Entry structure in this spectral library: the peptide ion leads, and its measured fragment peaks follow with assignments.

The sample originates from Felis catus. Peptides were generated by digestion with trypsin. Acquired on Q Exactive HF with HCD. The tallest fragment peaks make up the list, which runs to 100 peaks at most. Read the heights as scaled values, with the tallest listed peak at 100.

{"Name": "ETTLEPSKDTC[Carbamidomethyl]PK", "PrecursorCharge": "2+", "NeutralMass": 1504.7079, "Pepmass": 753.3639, "data": [[105.066, 4], [129.102, 21, "y1-H2O"], [130.086, 4, "y1-NH3"], [133.043, 6, "Imm-C(cam)"], [136.076, 9], [140.071, 8], [147.113, 13, "y1"], [155.081, 4], [157.097, 3, "int(PS-CO)"], [158.081, 4], [167.082, 3, "int(PS-H2O)"], [169.134, 3], [171.077, 6], [173.056, 3], [173.092, 8], [175.119, 3], [185.092, 19, "int(PS)"], [187.144, 24, "int(TL-CO)"], [195.076, 12], [197.128, 4, "int(TL-H2O)"], [199.107, 3], [201.087, 6], [203.103, 14, "a2"], [212.103, 4], [213.087, 21, "b2-H2O"], [215.139, 24, "int(TL)"], [216.134, 5, "int(SK)"], [226.155, 11, "y2-H2O"], [230.114, 3], [231.097, 10, "b2"], [234.145, 3], [237.122, 3], [242.114, 3], [242.150, 5], [243.134, 10, "int(LE)"], [244.093, 6], [244.166, 48, "y2"], [247.108, 4], [248.161, 6], [249.159, 5], [265.119, 7], [268.129, 9], [270.109, 4], [277.154, 4], [278.114, 11], [296.124, 25], [298.177, 6], [313.187, 13, "int(PSK)"], [314.135, 62, "b3-H2O"], [327.128, 3], [332.146, 21, "b3"], [344.183, 6, "int(TLE)"], [358.208, 7], [359.194, 9], [360.191, 7], [363.204, 4], [376.220, 6], [377.111, 4, "int(DTC[Carbamidomethyl])"], [381.215, 5], [395.229, 3], [398.159, 4], [399.225, 11], [404.197, 14, "y3"], [409.208, 7], [410.206, 4], [416.171, 3], [417.235, 6, "a4"], [427.219, 16, "b4-H2O"], [443.176, 3], [445.231, 7, "b4"], [466.730, 23, "y8^2"], [489.305, 5], [505.246, 27, "y4"], [522.247, 13, "y9-H2O^2"], [529.265, 5, "int(PSKDT)"], [538.252, 3], [539.252, 3], [546.289, 4], [620.271, 13, "y5"], [638.319, 3, "y11^2"], [661.297, 3], [671.280, 8], [689.292, 26, "int(PSKDTC[Carbamidomethyl])"], [733.321, 3], [735.394, 4], [744.353, 3, "parent-H2O^2"], [748.367, 6, "y6"], [774.389, 3], [775.392, 4], [835.400, 10, "y7"], [914.437, 8, "y8-H2O"], [915.424, 3, "y8-NH3"], [932.451, 100, "y8"], [957.461, 3], [958.471, 7], [959.469, 10], [1043.484, 13, "y9-H2O"], [1061.499, 19, "y9"], [1174.573, 7, "y10"], [1275.636, 4, "y11"]]}
Confidence: 0.99

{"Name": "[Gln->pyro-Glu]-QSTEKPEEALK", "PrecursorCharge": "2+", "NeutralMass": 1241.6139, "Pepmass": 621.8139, "data": [[86.097, 33, "Imm-L/I"], [101.071, 4, "Imm-Q"], [101.108, 1, "Imm-K"], [102.056, 16, "Imm-E"], [112.087, 3], [115.087, 2], [120.081, 1], [126.092, 17], [129.103, 100, "y1-H2O"], [130.076, 1], [130.087, 32, "y1-NH3"], [134.027, 1], [136.076, 8], [147.113, 47, "y1"], [155.082, 1], [158.092, 4], [169.097, 1], [171.076, 2, "a2"], [175.119, 12], [181.061, 3, "b2-H2O"], [185.165, 4], [187.071, 1], [195.113, 1], [199.072, 1, "b2"], [199.108, 4], [201.087, 3], [203.103, 3], [204.135, 1], [205.064, 3], [213.087, 3], [213.161, 1], [215.114, 4], [215.139, 3], [216.098, 1], [222.124, 1], [227.103, 11], [228.135, 4], [231.098, 3], [233.059, 3], [240.135, 18], [242.187, 3, "y2-H2O"], [243.135, 1], [244.166, 1], [246.156, 2], [249.124, 3], [254.114, 3], [258.145, 3], [260.197, 14, "y2"], [264.097, 2], [272.172, 12], [277.118, 5], [282.109, 4, "b3-H2O"], [285.156, 1], [300.120, 4, "b3"], [328.198, 1], [331.235, 10, "y3"], [332.194, 1], [341.219, 3], [345.155, 1], [356.146, 14, "int(PEE)"], [372.186, 1], [393.141, 7], [407.738, 3, "y7^2"], [411.150, 3, "b4-H2O"], [427.183, 20, "int(PEEA)"], [429.162, 1, "b4"], [442.268, 2, "y4-H2O"], [454.302, 6], [460.277, 5, "y4"], [484.238, 3, "int(EKPE)"], [492.294, 3], [507.237, 1], [512.273, 7], [517.273, 1], [539.248, 1, "b5-H2O"], [540.267, 8, "int(PEEAL)"], [555.281, 4], [557.262, 1, "b5"], [559.321, 1], [583.273, 1], [588.312, 1], [589.318, 3, "y5"], [603.324, 4], [613.300, 3, "parent-NH3^2"], [628.293, 3], [668.359, 4, "y6-H2O"], [685.362, 1], [686.373, 39, "y6"], [730.431, 3], [772.399, 1], [783.353, 4, "b7"], [796.450, 1, "y7-H2O"], [814.471, 7, "y7"], [832.381, 2], [903.414, 3], [912.391, 5, "b8"], [955.427, 1], [965.422, 1, "b9-H2O"], [983.431, 6, "b9"], [1014.594, 2]]}
Confidence: 0.99

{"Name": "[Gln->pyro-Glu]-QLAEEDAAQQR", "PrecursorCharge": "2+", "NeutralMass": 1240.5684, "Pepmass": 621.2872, "data": [[86.097, 36, "Imm-L/I"], [101.071, 28, "Imm-Q"], [102.056, 47, "Imm-E"], [112.088, 5, "Imm-R-NH3"], [115.087, 7], [120.081, 13], [126.092, 16], [129.067, 7], [129.102, 9], [130.087, 5], [133.061, 19], [136.076, 22], [143.118, 22], [147.113, 12], [155.082, 6], [157.134, 7], [158.092, 8, "y1-NH3"], [171.113, 7], [173.092, 26, "int(AE-CO)"], [175.119, 48, "y1"], [183.113, 7], [183.150, 4], [184.061, 6], [195.077, 4], [197.129, 20, "a2"], [200.104, 6, "int(AQ)"], [200.140, 7], [201.087, 100, "int(AE)"], [201.122, 4], [207.114, 7, "b2-H2O"], [213.087, 6], [215.139, 13], [219.149, 24], [223.108, 5], [225.123, 9, "b2"], [226.119, 13], [227.065, 9], [227.176, 5], [228.135, 7], [231.099, 5, "int(EE-CO)"], [240.098, 7], [241.082, 26, "int(EE-H2O)"], [242.151, 4], [243.134, 20], [244.093, 22], [247.144, 47], [257.159, 3], [258.109, 9, "int(DAA)"], [258.143, 4], [259.093, 18, "int(EE)"], [261.160, 5], [262.104, 5], [268.166, 17, "a3"], [284.124, 4], [286.151, 17, "y2-NH3"], [296.161, 29, "b3"], [298.104, 6, "int(EDA-H2O)"], [299.174, 5], [303.178, 32, "y2"], [312.119, 9, "int(AEE-H2O)"], [316.115, 4, "int(EDA)"], [329.145, 4], [330.129, 12, "int(AEE)"], [338.099, 6], [339.168, 6], [340.161, 7], [356.109, 21, "int(EED-H2O)"], [360.229, 7], [369.141, 4], [374.118, 10, "int(EED)"], [388.256, 5], [396.202, 4], [409.138, 7], [413.225, 4, "y3-H2O"], [414.207, 8, "y3-NH3"], [425.204, 10, "b4"], [427.145, 12], [431.237, 37, "y3"], [445.155, 4, "int(AEED)"], [462.230, 4], [485.247, 9, "y4-NH3"], [502.274, 50, "y4"], [556.279, 10, "y5-NH3"], [564.787, 5], [573.311, 68, "y5"], [591.277, 5], [671.312, 8, "y6-NH3"], [688.338, 73, "y6"], [788.419, 8], [789.408, 5], [799.375, 12, "y7-H2O"], [800.365, 5], [817.381, 58, "y7"], [903.452, 15], [910.402, 4], [928.415, 9, "y8-H2O"], [946.430, 12, "y8"], [1014.503, 6], [1015.551, 6], [1031.513, 7]]}
Confidence: 0.99

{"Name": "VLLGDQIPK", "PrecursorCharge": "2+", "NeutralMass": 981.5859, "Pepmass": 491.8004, "data": [[70.066, 42, "Imm-P"], [72.082, 80, "Imm-V"], [74.061, 3], [84.045, 7, "Imm-Q-NH3"], [84.082, 14, "Imm-K-NH3"], [86.097, 100, "Imm-L/I"], [88.040, 2, "Imm-D"], [89.137, 2], [94.519, 2], [101.071, 12, "Imm-Q"], [102.056, 3], [104.053, 2], [120.081, 8], [129.103, 18, "y1-H2O"], [130.086, 7, "y1-NH3"], [133.062, 3], [136.076, 10], [147.113, 14, "y1"], [150.058, 3], [171.113, 2, "int(LG)"], [174.056, 2], [175.120, 4], [177.091, 3], [181.061, 2], [184.073, 2], [185.093, 2], [185.165, 66, "a2"], [187.109, 2], [197.130, 2], [199.054, 2], [199.181, 7], [201.105, 2], [213.127, 3], [213.137, 2], [213.160, 28, "b2"], [226.154, 3, "y2-H2O"], [227.337, 2], [229.118, 4], [233.129, 2], [240.134, 2], [241.122, 2], [244.094, 2, "int(DQ)"], [244.166, 37, "y2"], [253.009, 2], [259.133, 4], [263.140, 13], [286.141, 3, "int(LGD)"], [301.116, 15, "int(GDQ)"], [303.166, 4], [333.170, 10], [351.181, 20], [352.955, 4], [357.249, 3, "y3"], [359.189, 3], [380.948, 3], [386.204, 3], [414.198, 21, "int(LGDQ)"], [435.242, 3], [456.179, 4], [474.187, 3], [482.263, 3], [485.309, 2, "y4"], [489.277, 6], [499.286, 7], [510.255, 2], [527.281, 8], [567.013, 9], [603.323, 3], [620.314, 4], [638.053, 9], [657.354, 11, "y6"], [770.442, 12, "y7"]]}
Confidence: 0.99